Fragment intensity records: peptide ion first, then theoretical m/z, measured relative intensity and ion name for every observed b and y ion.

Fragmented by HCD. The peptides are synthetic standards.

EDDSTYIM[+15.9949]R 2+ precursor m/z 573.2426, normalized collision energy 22
175.119|22 [y1] 245.077|18 [b2] 322.154|56 [y2] 360.104|9 [b3] 393.694|8 [y6^2+]
435.238|73 [y3] 447.136|6 [b4] 451.208|4 [y7^2+] 548.183|3 [b5] 598.302|100 [y4]
699.349|57 [y5] 786.381|29 [y6] 901.408|35 [y7] 1016.435|6 [y8]

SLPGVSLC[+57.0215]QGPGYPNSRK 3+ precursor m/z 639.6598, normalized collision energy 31
147.113|2 [y1] 201.123|16 [b2] 355.198|2 [b4] 390.246|2 [y3] 454.266|11 [b5]
459.743|16 [y8^2+] 488.254|12 [y9^2+] 504.289|3 [y4] 552.283|2 [y10^2+] 601.342|84 [y5]
632.299|15 [y11^2+] 688.841|9 [y12^2+] 732.357|40 [y13^2+] 764.405|7 [y6] 781.891|14 [y14^2+]
810.402|50 [y15^2+] 821.426|12 [y7] 858.928|100 [y16^2+] 918.479|30 [y8] 975.501|21 [y9]
1103.559|7 [y10] 1263.590|4 [y11]

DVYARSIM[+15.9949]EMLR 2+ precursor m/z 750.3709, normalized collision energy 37
175.119|100 [y1] 215.103|33 [b2] 288.203|7 [y2] 378.166|22 [b3] 403.214|3 [b7^2+]
419.243|36 [y3] 449.203|6 [b4] 476.731|3 [b8^2+] 548.286|14 [y4] 605.304|20 [b5]
643.323|3 [y10^2+] 692.336|6 [b6] 692.857|14 [y11^2+] 805.420|9 [b7] 808.406|3 [y6]
895.438|9 [y7] 952.456|3 [b8] 1081.498|12 [b9] 1212.539|6 [b10] 1325.623|3 [b11]

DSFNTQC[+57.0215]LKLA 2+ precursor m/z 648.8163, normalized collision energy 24
203.066|18 [b2] 203.139|100 [y2] 331.234|90 [y3] 350.135|11 [b3] 444.318|18 [y4]
464.178|21 [b4] 547.787|60 [y9^2+] 565.225|25 [b5] 693.284|17 [b6] 732.407|31 [y6]
833.455|46 [y7] 853.315|16 [b7] 947.498|61 [y8] 966.399|55 [b8] 1094.494|50 [b9]